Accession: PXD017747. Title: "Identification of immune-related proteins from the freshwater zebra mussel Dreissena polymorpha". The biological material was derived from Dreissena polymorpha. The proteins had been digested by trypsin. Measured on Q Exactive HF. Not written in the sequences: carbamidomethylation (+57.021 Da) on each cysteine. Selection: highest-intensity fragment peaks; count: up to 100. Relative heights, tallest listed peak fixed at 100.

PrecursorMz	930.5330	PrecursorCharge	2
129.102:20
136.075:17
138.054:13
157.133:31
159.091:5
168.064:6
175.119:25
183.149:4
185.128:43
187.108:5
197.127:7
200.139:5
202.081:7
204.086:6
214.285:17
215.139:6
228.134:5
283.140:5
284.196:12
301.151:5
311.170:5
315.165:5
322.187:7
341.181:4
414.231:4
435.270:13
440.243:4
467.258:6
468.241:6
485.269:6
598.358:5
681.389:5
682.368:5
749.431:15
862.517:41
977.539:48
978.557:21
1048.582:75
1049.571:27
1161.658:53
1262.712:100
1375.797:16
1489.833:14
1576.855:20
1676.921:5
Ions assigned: a2 = 157.133; y1 = 175.119; b2 = 185.128; int. VS = 187.108; int. LT-H2O = 197.127; int. NL-CO = 200.139; int. SN = 202.081; int. LT = 215.139; int. NL = 228.134; int. VSN-H2O = 283.140; b3 = 284.196; int. VSN = 301.151; int. SNL = 315.165; y2 = 322.187; int. IVSN = 414.231; y3 = 435.270; b5-H2O = 467.258; b5-NH3 = 468.241; b5 = 485.269; b6 = 598.358; b7-H2O = 681.389; b7-NH3 = 682.368; y6 = 749.431; y7 = 862.517; y8 = 977.539; y9 = 1048.582; y10 = 1161.658; y11 = 1262.712; y12 = 1375.797; y13 = 1489.833; y14 = 1576.855
Peptide call: AIVSNLTLADLNTVLFR (confidence 0.99)
Chemical formula: C84H142N22O25 | Calculated monoisotopic mass: 1859.0516 Da | Precursor mass error: -0.1 ppm | Explained intensity: 80% | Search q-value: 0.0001 | Protein match: Glycogen debranching enzyme central domain-containing protein (DPMN_157307, A0A9D4EHU5) | Measured neutral mass: 1859.051 Da | Order not shown by the fragments: A1-I2, N12-V14